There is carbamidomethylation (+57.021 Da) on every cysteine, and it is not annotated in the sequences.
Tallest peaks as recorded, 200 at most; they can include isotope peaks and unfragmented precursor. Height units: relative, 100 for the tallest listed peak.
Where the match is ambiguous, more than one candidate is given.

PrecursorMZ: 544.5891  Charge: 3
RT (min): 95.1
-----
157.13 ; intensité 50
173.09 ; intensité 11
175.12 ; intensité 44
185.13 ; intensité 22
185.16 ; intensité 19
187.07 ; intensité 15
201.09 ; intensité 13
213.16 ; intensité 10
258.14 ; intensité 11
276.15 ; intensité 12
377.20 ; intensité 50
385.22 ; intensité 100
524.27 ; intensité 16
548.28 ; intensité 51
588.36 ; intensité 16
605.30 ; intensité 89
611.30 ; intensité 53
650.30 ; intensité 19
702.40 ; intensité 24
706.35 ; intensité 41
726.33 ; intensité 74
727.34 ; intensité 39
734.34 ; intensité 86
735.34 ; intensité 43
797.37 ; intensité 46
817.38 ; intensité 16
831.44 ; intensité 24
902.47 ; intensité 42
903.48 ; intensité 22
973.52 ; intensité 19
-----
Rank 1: RLDYGETADSFTEK - almost certain
Modifications: none | Formula: C70H106N18O27 | Cleavages seen: 10 of 13 | Precursor neutral mass: 1630.745 Da
Assigned peaks: y(2) (276.15) | y(3) (377.20) | y(4) (524.27) | y(5) (611.30) | y(6) (726.33) | y(7) (797.37) | b(3) (385.22) | b(4) (548.28) | b(5) (605.30) | b(6) (734.34) | y(2)-H2O (258.14) | b(7)-H2O (817.38) | a(6) (706.35) | TA internal (173.09) | GE internal (187.07) | y(6) isotope (727.34) | b(6) isotope (735.34)

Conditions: Conditions of this sample: organism: Trichodesmium; material: colonies of mixed morphology; setting: open ocean surface, subtropical Atlantic; extract: SDS protein extract, tryptic digest. enzyme=trypsin. The mass spectrometer used for acquisition was Q Exactive HF.